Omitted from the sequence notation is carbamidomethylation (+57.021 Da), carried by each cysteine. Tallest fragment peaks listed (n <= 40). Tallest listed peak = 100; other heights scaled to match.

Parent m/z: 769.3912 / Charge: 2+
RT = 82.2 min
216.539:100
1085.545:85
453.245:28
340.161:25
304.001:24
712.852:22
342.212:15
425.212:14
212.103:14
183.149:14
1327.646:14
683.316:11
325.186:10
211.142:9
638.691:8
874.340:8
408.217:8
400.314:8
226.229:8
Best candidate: LPNQPYTWLSYR (0.90)
Modified residues: none; Monoisotopic mass: 1536.7725 Da; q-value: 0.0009; Protein: Long-chain-fatty-acid--CoA ligase 6 (acsl6, A0AC58IBQ5); Location: 137-148; Protein's organism: Danio rerio; Measured neutral mass: 1536.768 Da; Residues whose order the peaks leave open: P5-L9, S10-R12
Marked peaks: 183.149 a2, 211.142 b2, 212.103 internal PN, 325.186 b3, 340.161 internal PNQ, 425.212 y3, 453.245 b4, 712.852 y11^2, 1085.545 y8, 1327.646 y10

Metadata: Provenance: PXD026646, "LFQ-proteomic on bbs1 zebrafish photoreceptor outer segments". The sample was sourced from Danio rerio. Proteins were cut into peptides with trypsin. Setup: Q Exactive HF, HCD.